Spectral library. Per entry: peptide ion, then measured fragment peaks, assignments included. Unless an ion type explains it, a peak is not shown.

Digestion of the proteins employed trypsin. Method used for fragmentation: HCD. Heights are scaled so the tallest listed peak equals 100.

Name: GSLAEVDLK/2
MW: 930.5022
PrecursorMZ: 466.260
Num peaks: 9
102.0553 17 Imm-E
129.1025 80 y1-H2O+
130.0863 57 y1-NH3+
147.1131 100 y1+
240.1352 15 b3-H2O+
260.1966 46 y2+
375.2278 9 y3+
603.3356 16 y5+
674.3725 39 y6+
P(correct): 0.99

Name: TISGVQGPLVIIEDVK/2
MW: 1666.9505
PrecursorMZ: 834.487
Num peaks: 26
187.1442 100 a2+
199.1813 17 internal II-CO
201.1241 8 internal IS
211.1457 7 internal PL
215.1392 31 b2+
227.1761 8 internal II
228.1350 40 internal VQ
244.1297 13 internal SGV
246.1820 11 y2+
302.1741 9 b3+
341.1805 10 b4-H2O+
359.1927 15 b4+
361.2046 8 y3+
430.2676 9 a5+
440.2506 15 b5-H2O+
458.2608 9 b5+
490.2536 14 y4+
596.8569 7 y11-H2O++
603.3365 17 y5+
716.4269 29 y6+
815.4883 8 y7+
1025.6265 35 y9+
1082.6470 65 y10+
1193.6719 24 y11-NH3+
1210.7080 23 y11+
1453.8317 20 y14+
P(correct): 0.99

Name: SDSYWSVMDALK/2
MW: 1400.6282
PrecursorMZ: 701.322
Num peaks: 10
147.1131 42 y1+
159.0924 74 Imm-W
203.0668 61 b2+
272.0890 49 b3-H2O+
290.0995 54 b3+
446.2636 29 y4+
676.3735 24 y6+
763.3978 87 y7+
949.4782 100 y8+
1112.5452 24 y9+
P(correct): 0.99

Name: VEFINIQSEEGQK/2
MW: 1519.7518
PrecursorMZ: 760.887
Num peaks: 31
200.1395 11 internal IN-CO
201.1234 49 a2+
228.1346 11 internal IN
229.1186 100 b2+
233.1653 28 internal FI-CO
242.1512 4 internal IQ
249.1253 3 internal EF-CO
258.1469 4 y2-NH3+
261.1604 12 internal FI
275.1707 4 y2+
277.1194 6 internal EF
332.1936 18 y3+
356.1918 4 internal NIQ
375.2032 14 internal FIN
376.1871 45 b3+
443.2266 3 y4-H2O+
461.2379 11 y4+
489.2708 5 b4+
504.2451 4 internal EFIN
586.2928 7 b5-NH3+
590.2780 8 y5+
603.3209 6 b5+
677.3130 37 y6+
787.3546 11 y7-H2O+
788.3429 25 y7-NH3+
805.3703 47 y7+
918.4490 31 y8+
1015.4713 9 y9-NH3+
1032.4984 79 y9+
1145.5759 29 y10+
1292.6511 24 y11+
P(correct): 0.99

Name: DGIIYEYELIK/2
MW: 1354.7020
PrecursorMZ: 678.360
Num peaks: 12
147.1133 64 y1+
258.1462 29 a3+
260.1969 30 y2+
286.1404 100 b3+
333.1935 58 y5++
373.2826 15 y3+
399.2246 15 b4+
502.3250 14 y4+
665.3907 33 y5+
794.4301 35 y6+
957.4973 97 y7+
1070.5806 65 y8+
P(correct): 0.99